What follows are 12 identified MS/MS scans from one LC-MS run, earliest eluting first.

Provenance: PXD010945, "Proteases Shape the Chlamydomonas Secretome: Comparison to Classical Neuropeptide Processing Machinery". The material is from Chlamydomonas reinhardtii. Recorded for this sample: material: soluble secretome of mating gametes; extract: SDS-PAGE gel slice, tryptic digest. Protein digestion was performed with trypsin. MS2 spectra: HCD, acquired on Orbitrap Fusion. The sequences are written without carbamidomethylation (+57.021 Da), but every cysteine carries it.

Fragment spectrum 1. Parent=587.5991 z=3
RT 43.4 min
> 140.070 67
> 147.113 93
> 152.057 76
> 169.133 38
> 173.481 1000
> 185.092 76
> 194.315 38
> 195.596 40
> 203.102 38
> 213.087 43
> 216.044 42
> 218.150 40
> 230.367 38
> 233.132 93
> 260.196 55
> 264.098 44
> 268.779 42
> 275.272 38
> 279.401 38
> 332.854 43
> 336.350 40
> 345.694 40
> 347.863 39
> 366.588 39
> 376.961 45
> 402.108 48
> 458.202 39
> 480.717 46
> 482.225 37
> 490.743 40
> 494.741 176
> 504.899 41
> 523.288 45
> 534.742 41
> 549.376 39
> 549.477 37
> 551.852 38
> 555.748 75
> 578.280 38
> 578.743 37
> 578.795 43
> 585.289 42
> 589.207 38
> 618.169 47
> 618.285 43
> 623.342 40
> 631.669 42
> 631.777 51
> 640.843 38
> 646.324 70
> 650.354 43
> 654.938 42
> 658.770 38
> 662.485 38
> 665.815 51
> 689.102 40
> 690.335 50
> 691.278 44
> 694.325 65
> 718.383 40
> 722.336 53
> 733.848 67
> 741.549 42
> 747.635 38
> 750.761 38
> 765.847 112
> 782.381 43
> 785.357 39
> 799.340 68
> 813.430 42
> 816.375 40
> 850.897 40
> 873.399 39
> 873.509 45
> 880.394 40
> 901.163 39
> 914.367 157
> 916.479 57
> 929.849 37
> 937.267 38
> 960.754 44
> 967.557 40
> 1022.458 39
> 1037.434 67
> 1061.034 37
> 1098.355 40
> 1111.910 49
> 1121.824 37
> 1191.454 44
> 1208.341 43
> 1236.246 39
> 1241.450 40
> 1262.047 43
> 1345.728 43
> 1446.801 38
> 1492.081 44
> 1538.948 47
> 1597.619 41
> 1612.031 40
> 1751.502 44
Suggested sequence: ETSGGPHDPTM(ox)M(ox)VELK
Probability: 90%
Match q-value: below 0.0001
Identified fragments: 147.113: y1; 260.196: y2; 782.381: y6; 490.743: y8^2; 722.336: y13^2; 765.847: y14^2; 816.375: y15^2; 718.383: y6-CH4SO; 916.479: y8-CH4SO; 482.225: y8-NH3^2; 690.335: y13-CH4SO^2; 733.848: y14-CH4SO^2; 213.087: b2-H2O; 203.102: a2

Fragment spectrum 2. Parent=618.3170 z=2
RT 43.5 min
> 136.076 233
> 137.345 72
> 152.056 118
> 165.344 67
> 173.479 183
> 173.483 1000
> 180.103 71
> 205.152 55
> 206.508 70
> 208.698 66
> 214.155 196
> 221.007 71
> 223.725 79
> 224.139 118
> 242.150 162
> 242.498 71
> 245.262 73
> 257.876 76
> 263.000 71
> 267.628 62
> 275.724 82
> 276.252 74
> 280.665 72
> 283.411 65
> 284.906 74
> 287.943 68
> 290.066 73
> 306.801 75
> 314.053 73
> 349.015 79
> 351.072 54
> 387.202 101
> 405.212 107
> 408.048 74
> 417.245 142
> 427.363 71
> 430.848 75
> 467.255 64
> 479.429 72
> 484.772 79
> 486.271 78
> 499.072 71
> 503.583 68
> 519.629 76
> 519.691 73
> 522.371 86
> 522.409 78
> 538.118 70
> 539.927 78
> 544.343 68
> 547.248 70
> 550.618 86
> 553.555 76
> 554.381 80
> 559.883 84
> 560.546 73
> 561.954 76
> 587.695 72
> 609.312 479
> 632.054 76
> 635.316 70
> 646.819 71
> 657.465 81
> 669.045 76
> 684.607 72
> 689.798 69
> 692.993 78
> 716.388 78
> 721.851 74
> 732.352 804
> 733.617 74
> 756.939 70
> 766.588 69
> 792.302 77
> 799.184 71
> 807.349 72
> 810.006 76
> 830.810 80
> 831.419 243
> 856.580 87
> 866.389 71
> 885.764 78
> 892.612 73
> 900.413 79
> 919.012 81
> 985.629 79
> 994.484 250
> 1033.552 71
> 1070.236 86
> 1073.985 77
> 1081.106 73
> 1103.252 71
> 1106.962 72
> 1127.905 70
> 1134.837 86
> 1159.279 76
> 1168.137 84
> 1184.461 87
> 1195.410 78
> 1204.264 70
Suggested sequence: QLYVGEEAQAK
Probability: 90%
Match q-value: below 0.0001
Identified fragments: 417.245: y4; 732.352: y7; 831.419: y8; 994.484: y9; 242.150: b2; 405.212: b3; 224.139: b2-H2O; 387.202: b3-H2O; 486.271: b4-H2O; 214.155: a2; 609.312: prec-H2O^2; 136.076: imm(Y)

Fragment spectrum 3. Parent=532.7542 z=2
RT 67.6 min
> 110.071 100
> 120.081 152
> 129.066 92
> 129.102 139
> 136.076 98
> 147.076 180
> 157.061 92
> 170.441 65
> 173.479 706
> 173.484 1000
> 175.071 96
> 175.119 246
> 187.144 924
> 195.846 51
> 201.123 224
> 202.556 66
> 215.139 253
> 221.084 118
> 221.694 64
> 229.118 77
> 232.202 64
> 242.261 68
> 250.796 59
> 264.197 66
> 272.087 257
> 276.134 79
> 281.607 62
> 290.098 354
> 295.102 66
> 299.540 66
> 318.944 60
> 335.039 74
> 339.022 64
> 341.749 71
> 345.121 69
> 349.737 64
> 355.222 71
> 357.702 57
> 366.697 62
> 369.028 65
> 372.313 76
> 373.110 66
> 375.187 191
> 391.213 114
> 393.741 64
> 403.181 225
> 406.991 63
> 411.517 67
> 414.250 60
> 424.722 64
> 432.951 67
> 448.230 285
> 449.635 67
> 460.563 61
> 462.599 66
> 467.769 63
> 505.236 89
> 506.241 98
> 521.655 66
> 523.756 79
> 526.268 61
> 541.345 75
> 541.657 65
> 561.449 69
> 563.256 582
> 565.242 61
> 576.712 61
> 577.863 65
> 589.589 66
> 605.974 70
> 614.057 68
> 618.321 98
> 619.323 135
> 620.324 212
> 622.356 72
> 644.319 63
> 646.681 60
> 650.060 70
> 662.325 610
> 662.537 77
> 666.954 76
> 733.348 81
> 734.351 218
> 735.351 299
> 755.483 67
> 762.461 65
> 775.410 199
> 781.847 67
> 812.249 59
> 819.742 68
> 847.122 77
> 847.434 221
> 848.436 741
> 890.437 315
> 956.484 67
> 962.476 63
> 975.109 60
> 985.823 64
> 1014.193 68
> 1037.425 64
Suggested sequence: SSDLVDSWR
Probability: 99%
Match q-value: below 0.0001
Identified fragments: 175.119: y1; 448.230: y3; 563.256: y4; 662.325: y5; 775.410: y6; 890.437: y7; 175.071: b2; 290.098: b3; 403.181: b4; 644.319: y5-H2O; 157.061: b2-H2O; 272.087: b3-H2O; 147.076: a2; 375.187: a4

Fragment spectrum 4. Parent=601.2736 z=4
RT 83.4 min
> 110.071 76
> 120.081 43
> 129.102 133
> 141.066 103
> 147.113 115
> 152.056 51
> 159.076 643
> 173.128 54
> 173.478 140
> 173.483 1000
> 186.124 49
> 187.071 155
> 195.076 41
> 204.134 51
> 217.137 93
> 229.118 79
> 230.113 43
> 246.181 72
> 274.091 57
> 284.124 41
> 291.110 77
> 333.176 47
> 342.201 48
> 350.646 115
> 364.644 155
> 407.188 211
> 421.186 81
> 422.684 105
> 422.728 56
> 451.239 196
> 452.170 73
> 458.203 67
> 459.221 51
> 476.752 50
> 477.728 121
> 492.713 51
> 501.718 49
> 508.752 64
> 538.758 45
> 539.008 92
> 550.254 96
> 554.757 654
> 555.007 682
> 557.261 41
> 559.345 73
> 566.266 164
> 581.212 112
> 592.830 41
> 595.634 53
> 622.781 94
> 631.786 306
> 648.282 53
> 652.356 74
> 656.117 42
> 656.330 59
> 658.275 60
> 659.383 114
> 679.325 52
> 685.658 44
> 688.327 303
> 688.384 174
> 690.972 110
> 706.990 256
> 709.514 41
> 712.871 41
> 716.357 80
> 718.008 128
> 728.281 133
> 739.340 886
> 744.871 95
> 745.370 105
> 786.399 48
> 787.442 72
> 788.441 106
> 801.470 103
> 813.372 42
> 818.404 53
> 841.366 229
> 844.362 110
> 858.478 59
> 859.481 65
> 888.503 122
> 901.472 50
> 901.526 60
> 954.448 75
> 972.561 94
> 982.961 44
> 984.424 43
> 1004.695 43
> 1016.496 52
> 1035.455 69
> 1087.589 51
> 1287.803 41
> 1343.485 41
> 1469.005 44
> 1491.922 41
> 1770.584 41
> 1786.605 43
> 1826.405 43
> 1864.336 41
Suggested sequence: DAPGCHEFLLMDDGKWM(ox)HVK
Probability: 99%
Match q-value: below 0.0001
Identified fragments: 147.113: y1; 246.181: y2; 716.357: y5; 422.728: y6^2; 901.472: y7; 451.239: y7^2; 1016.496: y8; 508.752: y8^2; 566.266: y9^2; 631.786: y10^2; 688.327: y11^2; 459.221: y11^3; 744.871: y12^2; 818.404: y13^2; 706.990: y17^3; 739.340: y18^3; 554.757: y18^4; 187.071: b2; 284.124: b3; 129.102: y1-H2O; 652.356: y5-CH4SO; 476.752: y8-CH4SO^2; 557.261: y9-H2O^2; 622.781: y10-H2O^2; 656.330: y11-CH4SO^2; 679.325: y11-H2O^2; 712.871: y12-CH4SO^2; 786.399: y13-CH4SO^2; 159.076: a2; 452.170: int. PGCH; 581.212: int. PGCHE; 728.281: int. PGCHEF; 110.071: imm(H); 120.081: imm(F); 555.007: y18^4 M+1; 745.370: y12^2 M+1
Probable second peptide in the scan: M(ox)SHISTGGGASLELLEGK (3+), giving 204.134: y2; 333.176: y3; 559.345: y5; 688.384: y6; 801.470: y7; 844.362: b9; 888.503: y8

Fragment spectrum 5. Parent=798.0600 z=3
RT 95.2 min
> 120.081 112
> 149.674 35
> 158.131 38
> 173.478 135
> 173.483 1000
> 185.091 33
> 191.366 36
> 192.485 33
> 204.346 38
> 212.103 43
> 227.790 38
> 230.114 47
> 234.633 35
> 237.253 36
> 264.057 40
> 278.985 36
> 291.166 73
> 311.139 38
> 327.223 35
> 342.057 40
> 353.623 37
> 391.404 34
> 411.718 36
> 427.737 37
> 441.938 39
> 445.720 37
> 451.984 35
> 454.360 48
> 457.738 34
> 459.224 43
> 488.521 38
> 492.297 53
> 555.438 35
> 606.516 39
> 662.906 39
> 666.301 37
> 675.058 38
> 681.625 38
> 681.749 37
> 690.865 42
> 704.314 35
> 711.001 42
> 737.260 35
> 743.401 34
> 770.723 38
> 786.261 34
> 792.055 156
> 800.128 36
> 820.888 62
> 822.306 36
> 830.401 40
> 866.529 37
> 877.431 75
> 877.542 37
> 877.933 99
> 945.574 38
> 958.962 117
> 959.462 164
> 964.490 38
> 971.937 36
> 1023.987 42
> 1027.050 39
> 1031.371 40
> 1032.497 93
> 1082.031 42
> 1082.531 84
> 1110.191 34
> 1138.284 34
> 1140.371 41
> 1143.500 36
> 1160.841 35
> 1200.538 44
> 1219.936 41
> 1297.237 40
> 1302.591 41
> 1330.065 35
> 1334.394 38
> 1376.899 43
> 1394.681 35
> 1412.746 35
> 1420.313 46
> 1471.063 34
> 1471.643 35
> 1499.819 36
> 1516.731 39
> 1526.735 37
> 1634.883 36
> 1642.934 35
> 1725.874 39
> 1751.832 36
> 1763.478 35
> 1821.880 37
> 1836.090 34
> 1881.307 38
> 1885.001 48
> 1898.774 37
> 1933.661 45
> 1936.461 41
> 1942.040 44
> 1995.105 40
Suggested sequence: QTVFYLEDTLM(ox)ASKDETISGK
Probability: 90%
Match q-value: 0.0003
Identified fragments: 291.166: y3; 964.490: y9; 820.888: y15^2; 877.431: y16^2; 958.962: y17^2; 1032.497: y18^2; 1082.031: y19^2; 230.114: b2; 1023.987: y18-NH3^2; 212.103: b2-H2O; 459.224: b4-NH3; 792.055: prec-H2O^3; 120.081: imm(F); 877.933: y16^2 M+1; 959.462: y17^2 M+1; 1082.531: y19^2 M+1

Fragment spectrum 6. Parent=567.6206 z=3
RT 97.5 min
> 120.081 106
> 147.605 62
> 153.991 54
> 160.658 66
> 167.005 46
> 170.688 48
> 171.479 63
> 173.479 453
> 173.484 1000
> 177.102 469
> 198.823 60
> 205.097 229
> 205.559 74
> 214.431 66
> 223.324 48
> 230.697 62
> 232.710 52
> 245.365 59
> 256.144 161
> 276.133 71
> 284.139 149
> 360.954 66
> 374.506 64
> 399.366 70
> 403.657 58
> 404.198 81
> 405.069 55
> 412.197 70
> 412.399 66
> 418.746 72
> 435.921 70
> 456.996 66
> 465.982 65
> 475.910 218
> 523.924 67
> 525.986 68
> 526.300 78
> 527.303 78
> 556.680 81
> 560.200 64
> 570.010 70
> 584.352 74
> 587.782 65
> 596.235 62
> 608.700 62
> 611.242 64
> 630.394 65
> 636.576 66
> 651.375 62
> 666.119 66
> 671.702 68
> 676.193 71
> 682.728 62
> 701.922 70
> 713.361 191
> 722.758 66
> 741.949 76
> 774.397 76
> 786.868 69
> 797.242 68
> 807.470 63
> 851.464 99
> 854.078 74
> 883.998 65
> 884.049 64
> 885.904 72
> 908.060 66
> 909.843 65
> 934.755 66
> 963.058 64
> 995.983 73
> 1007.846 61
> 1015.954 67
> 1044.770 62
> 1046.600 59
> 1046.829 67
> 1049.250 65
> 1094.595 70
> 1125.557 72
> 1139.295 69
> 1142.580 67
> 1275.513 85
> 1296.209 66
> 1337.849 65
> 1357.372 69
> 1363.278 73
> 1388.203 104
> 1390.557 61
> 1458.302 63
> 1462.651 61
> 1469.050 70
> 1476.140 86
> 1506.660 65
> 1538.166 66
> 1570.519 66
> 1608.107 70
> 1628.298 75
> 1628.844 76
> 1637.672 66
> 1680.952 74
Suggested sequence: GFAPWQYPDIHEKL
Probability: 90%
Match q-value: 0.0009
Identified fragments: 526.300: y4; 851.464: y7; 1142.580: y9; 713.361: y11^2; 475.910: y11^3; 205.097: b2; 276.133: b3; 1125.557: y9-NH3; 177.102: a2; 120.081: imm(F)

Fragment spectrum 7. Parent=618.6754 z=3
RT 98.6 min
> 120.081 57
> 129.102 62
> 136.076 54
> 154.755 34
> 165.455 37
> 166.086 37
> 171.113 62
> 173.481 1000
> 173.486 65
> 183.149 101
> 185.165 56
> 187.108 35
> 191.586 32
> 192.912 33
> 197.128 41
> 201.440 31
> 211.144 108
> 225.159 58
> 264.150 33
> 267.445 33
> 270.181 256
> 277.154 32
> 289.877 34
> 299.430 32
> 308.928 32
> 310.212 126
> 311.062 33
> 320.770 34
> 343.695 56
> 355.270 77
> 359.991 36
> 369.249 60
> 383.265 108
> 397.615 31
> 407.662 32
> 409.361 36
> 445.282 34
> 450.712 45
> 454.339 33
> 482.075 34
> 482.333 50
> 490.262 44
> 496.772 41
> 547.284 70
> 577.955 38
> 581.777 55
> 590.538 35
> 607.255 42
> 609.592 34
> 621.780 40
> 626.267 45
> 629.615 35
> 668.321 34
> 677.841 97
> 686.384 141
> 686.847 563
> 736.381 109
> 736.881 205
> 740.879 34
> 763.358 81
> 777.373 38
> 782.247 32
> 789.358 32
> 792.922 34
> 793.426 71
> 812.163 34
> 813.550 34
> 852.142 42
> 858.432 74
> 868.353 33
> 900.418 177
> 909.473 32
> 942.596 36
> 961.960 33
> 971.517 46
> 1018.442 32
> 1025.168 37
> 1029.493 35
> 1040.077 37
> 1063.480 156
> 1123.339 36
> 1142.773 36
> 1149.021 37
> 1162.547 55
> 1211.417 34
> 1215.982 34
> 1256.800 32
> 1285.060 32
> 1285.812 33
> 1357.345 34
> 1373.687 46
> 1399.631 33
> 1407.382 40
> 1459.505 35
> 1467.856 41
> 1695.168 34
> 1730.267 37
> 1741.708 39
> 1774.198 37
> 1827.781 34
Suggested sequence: LGVLVPLVYHTDVESGR
Probability: 99%
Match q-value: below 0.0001
Identified fragments: 547.284: y5; 763.358: y7; 900.418: y8; 450.712: y8^2; 1063.480: y9; 1162.547: y10; 581.777: y10^2; 686.847: y12^2; 736.381: y13^2; 792.922: y14^2; 171.113: b2; 270.181: b3; 383.265: b4; 482.333: b5; 677.841: y12-H2O^2; 355.270: a4; 454.339: a5; 310.212: int. LVP; 369.249: int. GVLV; 136.076: imm(Y)

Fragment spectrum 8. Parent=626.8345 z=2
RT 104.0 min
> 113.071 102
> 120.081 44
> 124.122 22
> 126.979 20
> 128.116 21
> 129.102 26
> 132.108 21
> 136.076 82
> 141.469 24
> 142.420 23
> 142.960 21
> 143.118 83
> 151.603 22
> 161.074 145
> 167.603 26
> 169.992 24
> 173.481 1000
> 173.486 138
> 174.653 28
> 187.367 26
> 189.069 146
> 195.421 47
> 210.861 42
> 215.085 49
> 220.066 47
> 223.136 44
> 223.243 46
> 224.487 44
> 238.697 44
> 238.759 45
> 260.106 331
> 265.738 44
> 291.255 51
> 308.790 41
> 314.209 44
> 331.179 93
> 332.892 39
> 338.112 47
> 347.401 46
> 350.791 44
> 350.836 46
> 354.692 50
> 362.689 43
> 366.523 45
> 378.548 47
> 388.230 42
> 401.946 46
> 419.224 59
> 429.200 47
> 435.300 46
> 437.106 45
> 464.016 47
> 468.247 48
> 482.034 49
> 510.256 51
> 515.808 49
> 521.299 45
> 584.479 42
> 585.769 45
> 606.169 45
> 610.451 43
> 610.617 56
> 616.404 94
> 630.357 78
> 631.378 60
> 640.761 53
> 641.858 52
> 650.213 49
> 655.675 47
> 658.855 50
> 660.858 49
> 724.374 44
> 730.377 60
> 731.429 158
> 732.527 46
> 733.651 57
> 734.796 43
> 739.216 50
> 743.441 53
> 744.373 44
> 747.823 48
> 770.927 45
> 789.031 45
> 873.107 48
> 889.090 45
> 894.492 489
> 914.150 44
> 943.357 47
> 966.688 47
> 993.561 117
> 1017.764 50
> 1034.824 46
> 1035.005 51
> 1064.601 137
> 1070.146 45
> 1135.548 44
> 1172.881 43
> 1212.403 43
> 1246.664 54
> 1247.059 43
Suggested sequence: GMAVYDVLASVK
Probability: 90%
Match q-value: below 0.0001
Identified fragments: 616.404: y6; 731.429: y7; 894.492: y8; 993.561: y9; 1064.601: y10; 189.069: b2; 260.106: b3; 129.102: y1-H2O; 161.074: a2; 136.076: imm(Y)

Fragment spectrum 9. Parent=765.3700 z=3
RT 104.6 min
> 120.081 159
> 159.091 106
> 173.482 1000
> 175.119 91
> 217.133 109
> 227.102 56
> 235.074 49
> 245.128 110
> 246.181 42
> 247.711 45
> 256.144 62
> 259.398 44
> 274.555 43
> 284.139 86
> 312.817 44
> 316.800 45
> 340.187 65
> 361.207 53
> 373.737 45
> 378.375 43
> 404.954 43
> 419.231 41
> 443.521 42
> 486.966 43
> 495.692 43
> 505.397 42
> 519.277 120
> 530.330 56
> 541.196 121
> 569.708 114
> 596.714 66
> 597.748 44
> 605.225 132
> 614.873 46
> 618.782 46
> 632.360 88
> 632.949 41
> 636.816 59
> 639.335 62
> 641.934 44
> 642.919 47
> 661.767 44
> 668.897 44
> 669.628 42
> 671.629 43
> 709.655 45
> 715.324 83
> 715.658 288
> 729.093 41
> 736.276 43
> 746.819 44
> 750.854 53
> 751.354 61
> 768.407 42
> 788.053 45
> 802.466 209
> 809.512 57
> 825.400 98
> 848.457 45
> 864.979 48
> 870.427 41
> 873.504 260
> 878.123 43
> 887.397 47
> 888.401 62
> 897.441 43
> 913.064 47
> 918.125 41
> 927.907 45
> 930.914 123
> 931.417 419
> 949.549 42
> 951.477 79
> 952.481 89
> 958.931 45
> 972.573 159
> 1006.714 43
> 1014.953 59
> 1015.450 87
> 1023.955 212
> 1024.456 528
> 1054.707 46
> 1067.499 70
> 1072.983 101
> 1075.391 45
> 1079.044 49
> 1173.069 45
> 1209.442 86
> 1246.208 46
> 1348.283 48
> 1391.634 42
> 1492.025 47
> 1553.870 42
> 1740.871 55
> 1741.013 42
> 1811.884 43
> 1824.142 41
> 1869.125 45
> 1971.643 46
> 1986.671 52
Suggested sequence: SM(ox)INNCCQGGALVAGILTGDVK
Probability: 90%
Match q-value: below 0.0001
Identified fragments: 246.181: y2; 361.207: y3; 519.277: y5; 632.360: y6; 802.466: y8; 873.504: y9; 972.573: y10; 235.074: b2; 736.276: b6; 1209.442: b11

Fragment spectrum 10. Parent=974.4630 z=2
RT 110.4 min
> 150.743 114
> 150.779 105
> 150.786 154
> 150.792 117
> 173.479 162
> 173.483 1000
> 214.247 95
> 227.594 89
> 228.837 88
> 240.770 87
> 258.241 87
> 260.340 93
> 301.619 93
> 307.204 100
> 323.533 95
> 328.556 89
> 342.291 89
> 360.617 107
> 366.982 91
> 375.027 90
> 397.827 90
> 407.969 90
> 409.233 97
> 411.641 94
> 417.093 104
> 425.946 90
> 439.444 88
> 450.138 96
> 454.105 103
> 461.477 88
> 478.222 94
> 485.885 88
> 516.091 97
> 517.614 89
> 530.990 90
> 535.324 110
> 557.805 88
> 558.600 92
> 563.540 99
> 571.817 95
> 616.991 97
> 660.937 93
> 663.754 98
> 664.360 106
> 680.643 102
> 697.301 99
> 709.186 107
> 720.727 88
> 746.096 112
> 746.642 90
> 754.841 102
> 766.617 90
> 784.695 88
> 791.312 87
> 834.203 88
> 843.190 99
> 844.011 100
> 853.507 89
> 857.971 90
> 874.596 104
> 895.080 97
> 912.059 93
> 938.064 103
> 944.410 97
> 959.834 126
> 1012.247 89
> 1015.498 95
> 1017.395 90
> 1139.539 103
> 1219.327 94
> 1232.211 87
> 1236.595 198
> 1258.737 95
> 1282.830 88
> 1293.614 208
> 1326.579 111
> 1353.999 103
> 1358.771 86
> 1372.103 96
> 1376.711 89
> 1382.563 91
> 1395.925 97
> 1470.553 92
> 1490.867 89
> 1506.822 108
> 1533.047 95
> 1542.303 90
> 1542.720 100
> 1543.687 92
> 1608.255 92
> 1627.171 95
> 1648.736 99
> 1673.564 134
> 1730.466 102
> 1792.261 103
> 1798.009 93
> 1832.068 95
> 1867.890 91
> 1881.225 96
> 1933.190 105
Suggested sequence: GVSYTFGPDCVTEFLQK
Probability: 90%
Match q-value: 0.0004
Identified fragments: 535.324: y4; 664.360: y5; 1139.539: y9; 1236.595: y10; 1293.614: y11

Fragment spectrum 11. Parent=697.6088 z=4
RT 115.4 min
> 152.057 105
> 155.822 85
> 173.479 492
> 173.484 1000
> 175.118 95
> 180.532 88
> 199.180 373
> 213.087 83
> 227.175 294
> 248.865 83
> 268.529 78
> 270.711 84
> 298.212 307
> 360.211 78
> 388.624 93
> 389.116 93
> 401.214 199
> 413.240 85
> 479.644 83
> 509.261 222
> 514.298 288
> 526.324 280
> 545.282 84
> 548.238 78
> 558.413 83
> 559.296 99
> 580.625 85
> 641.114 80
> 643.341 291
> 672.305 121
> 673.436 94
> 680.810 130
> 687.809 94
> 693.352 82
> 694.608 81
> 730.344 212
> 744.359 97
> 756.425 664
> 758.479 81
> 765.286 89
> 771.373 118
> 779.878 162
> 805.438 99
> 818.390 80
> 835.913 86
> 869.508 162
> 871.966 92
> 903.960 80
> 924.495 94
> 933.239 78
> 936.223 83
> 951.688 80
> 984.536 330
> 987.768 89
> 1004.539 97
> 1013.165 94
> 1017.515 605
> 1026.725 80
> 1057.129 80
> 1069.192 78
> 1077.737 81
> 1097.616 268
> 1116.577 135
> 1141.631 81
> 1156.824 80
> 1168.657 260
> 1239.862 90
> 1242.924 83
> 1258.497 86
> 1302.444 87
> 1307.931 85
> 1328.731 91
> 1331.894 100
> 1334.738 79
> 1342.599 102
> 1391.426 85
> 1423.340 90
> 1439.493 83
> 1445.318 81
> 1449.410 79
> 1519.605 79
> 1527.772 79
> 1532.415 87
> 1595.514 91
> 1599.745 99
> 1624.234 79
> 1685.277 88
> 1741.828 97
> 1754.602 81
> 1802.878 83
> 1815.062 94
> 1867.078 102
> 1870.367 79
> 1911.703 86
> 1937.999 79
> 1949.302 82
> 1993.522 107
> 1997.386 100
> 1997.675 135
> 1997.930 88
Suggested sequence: AGSTDVYHSGSGALGVVIVPDIFGFGHK
Probability: 90%
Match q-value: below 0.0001
Identified fragments: 545.282: y5; 805.438: y7; 1017.515: y9; 509.261: y9^2; 1116.577: y10; 1328.731: y12; 680.810: b15^2; 730.344: b16^2; 779.878: b17^2; 1342.599: b15-H2O; 693.352: prec-NH3^4

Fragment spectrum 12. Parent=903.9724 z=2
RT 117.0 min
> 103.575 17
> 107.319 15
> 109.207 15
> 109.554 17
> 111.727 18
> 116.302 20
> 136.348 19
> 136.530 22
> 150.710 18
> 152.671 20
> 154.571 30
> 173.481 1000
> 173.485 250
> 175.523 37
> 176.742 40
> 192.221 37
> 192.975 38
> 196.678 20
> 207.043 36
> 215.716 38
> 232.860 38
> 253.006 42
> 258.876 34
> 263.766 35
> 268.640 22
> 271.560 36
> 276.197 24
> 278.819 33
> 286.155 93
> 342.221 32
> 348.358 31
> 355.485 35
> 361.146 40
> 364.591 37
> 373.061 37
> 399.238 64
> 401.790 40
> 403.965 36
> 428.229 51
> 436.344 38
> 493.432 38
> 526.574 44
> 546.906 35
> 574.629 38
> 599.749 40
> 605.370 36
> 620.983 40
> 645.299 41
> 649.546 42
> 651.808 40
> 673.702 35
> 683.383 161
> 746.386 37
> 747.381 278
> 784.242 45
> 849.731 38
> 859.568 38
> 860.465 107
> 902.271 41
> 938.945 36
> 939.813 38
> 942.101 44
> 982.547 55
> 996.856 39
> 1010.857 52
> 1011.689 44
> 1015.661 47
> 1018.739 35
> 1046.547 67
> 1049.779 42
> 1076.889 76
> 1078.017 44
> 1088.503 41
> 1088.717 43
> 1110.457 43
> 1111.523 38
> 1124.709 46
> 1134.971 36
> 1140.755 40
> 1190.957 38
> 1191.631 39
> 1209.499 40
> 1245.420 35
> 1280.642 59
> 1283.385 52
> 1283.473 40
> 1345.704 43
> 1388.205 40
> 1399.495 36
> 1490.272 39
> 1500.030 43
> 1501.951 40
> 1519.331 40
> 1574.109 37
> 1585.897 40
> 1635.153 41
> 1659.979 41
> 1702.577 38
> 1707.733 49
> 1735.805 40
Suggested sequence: VWLQYAWIPGLAM(ox)SR
Probability: 90%
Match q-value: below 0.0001
Identified fragments: 747.381: y7; 860.465: y8; 1046.547: y9; 1280.642: y11; 286.155: b2; 399.238: b3; 683.383: y7-CH4SO; 982.547: y9-CH4SO